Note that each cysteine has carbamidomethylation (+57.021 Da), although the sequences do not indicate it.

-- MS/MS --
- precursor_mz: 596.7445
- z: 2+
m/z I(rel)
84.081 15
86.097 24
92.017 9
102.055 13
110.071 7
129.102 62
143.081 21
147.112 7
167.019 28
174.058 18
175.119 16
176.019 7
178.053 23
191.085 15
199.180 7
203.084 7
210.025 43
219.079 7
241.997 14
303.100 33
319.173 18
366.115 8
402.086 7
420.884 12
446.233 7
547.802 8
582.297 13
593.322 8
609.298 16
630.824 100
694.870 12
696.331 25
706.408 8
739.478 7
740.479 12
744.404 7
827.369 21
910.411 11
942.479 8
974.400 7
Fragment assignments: y1 = 175.12, y4 = 446.23, y5 = 609.30, y6 = 696.33, y7 = 827.37, y8 = 974.40, b2 = 219.08, b3 = 366.12, y8-CH4SO = 910.41, a2 = 191.09, imm(E) = 102.06
Sequence: SMM[+15.9949]MSYAAER
Conf.: 99%
Competing matches: none found
Mods: oxidation on M3
Elemental formula: C47H77N13O17S3
Calculated mass: 1191.4723 Da
Error: +1.8 ppm
Explained intensity: 21%
Backbone bonds with an ion: 6 of 9
Protein: Protein SON (Son, Q9QX47)
Residues: 993-1002
Species: Mus musculus
Observed mass: 1191.474 Da

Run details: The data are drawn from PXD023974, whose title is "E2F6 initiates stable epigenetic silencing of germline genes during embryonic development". The sample material stems from Mus musculus. The sample: strain: E14TG2a embryonic stem cells; material: nuclear extract; genotype: control (no tagged E2F6); treatment: anti-HA immunoprecipitation. What were the spectra measured on? Q Exactive Plus.